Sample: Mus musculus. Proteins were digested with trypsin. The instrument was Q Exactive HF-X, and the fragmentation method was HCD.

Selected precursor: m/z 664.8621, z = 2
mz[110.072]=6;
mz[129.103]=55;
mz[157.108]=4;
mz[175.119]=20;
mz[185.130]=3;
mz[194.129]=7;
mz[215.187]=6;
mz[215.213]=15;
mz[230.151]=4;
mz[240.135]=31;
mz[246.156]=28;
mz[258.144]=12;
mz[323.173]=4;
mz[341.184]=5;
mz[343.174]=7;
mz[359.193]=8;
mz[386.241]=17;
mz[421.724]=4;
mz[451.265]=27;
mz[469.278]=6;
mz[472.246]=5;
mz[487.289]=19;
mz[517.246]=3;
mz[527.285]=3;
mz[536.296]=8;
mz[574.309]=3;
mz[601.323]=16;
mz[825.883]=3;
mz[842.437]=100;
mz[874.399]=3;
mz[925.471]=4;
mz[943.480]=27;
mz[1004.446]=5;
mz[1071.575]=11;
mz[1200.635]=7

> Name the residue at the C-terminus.
Arginine, symbol R.

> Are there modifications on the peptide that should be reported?
No, nothing to report.

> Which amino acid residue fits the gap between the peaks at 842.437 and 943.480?
The difference is 101.043, which corresponds to threonine (T), residue mass 101.048.

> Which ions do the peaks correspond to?
y1+ = 175.119, y2+ = 246.156, y4+ = 472.246, y8+ = 842.437, y8++ = 421.724, y9+ = 943.480, y10+ = 1071.575, y10++ = 536.296, y11+ = 1200.635, b2+ = 258.144, b3+ = 386.241, b4+ = 487.289, y1-H2O+ = 157.108, y9-H2O+ = 925.471, y10-H2O++ = 527.285, b2-H2O+ = 240.135, b4-H2O+ = 469.278, a2+ = 230.151, int(EKT-H2O) = 341.184, int(EKT) = 359.193

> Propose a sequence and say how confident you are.
KEKTPATTPEAR (confident, 99%)

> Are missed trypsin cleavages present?
It contains 2, located after K1 and K3.

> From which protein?
THO complex subunit 2 (Thoc2, B1AZI6), residues 1282 to 1293.